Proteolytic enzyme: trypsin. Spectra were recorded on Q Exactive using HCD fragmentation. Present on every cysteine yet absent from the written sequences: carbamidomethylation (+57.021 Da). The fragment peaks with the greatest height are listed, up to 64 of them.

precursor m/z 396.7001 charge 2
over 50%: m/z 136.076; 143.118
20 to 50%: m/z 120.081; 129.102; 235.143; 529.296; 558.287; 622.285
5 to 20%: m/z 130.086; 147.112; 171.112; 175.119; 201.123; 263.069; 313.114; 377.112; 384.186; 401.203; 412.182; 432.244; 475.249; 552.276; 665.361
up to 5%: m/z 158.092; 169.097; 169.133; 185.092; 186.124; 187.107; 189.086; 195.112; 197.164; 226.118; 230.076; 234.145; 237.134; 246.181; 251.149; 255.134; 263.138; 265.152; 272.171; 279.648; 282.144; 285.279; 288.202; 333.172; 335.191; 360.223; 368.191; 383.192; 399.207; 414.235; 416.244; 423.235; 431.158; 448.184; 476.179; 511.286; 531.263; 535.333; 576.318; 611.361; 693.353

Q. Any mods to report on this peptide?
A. Yes. Modification(s): oxidation on M3.

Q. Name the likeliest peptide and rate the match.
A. {"GIM(ox)DNVK": "99%"}

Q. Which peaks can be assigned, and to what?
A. 147.11 [y1], 246.18 [y2], 360.22 [y3], 475.25 [y4], 622.29 [y5], 368.19 [y6^2], 171.11 [b2], 129.10 [y1-18], 130.09 [y1-17], 558.29 [y5-64], 143.12 [a2], 377.11 [int. M(ox)DN], 476.18 [int. M(ox)DNV]

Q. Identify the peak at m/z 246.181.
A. m/z 246.181 is identified as y2, representing the last 2 residues (VK), charge 1+.

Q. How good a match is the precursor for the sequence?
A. The mass error is +1.1 ppm, as the calculated m/z is 396.6996.

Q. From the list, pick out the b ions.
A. b2.